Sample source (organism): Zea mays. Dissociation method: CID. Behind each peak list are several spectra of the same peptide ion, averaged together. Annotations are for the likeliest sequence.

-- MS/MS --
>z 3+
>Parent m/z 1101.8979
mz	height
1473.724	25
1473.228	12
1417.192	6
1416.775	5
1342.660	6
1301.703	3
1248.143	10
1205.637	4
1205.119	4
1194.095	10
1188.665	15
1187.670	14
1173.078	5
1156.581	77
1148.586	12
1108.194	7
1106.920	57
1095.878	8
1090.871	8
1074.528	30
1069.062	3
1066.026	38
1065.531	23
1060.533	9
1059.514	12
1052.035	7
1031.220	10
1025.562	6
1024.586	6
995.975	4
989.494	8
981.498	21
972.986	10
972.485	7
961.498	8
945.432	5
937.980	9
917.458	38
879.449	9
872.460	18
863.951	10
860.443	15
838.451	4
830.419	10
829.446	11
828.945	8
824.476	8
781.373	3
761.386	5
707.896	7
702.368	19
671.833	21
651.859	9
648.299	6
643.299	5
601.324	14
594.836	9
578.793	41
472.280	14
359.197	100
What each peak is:
359.20 y3
472.28 y4
601.32 y5
702.37 y6
830.42 y7
917.46 y8
1059.51 y10
1156.58 y11
578.79 y11++
1342.66 y12
671.83 y12++
945.43 y17++
648.30 b6
761.39 b7
860.44 b8
961.50 b9
1187.67 b11
1301.70 b12
707.90 b13++
828.95 b15++
872.46 b16++
937.98 b17++
981.50 b18++
1074.53 b19++
1194.10 b22++
1473.23 b27++
863.95 b16-NH3++
972.49 b18-H2O++
972.99 b18-NH3++
1065.53 b19-H2O++
1066.03 b19-NH3++
1095.88 precursor-H2O+++
829.45 b15++ 13C
1060.53 y10 13C
1188.67 b11 13C
1473.72 b27++ 13C
Putative IDs:
- NHAPIDLVTLININQSMSWPAASQTEIPSR (prob. 0.99)
Intensity explained: 77% | Residues whose order the peaks leave open: N1-D6, N14-Q15, P28-R30